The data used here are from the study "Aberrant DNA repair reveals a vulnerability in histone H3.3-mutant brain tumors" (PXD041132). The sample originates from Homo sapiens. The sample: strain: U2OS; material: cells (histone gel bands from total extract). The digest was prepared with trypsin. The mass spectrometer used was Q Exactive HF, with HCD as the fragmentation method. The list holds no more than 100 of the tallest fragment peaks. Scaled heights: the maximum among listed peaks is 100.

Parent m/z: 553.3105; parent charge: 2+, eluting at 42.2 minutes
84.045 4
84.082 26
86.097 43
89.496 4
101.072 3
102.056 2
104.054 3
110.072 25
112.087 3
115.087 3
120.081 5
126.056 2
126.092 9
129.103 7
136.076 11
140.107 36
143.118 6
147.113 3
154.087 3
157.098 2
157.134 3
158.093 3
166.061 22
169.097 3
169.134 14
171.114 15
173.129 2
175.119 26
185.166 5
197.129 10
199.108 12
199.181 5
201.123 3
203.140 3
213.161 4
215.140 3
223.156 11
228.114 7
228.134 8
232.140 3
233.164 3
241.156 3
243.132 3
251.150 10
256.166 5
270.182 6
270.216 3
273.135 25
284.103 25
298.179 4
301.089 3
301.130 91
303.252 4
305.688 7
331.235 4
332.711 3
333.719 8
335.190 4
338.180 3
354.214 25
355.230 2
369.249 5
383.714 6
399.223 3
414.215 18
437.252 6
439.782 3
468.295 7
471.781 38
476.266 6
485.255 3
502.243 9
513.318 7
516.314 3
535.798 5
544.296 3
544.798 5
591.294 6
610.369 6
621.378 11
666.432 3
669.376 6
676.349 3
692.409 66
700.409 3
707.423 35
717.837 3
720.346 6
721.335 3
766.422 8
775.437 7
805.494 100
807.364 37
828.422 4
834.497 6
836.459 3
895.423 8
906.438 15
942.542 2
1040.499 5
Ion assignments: 805.494 y6; 301.130 b2; 692.409 y5; 86.097 immonium L/I; 471.781 y7^2; 175.119 y1; 110.072 immonium H; 273.135 a2; 414.215 b3; 621.378 y4; 223.156 int(HI-28); 136.076 immonium Y; 251.150 int(HI); 437.252 y3; 669.376 b5; 544.798 prec-17^2; 369.249 int(IAK(+56.03)); 256.166 int(AK(+56.03)); 335.190 b5^2; 158.093 y1-17; 243.132 b4^2; 112.087 immonium R-17; 485.255 b4; 338.180 y2
Putative peptide: YHIAK(+56.03)VYR (confidence 90%)
Modified residues: propionylation on K5
Theoretical neutral mass: 1104.6080 Da
Precursor mass error: -1.4 ppm
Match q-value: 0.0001
From protein: Histidine--tRNA ligase, cytoplasmic (HARS1, P12081)
Protein positions: 150-157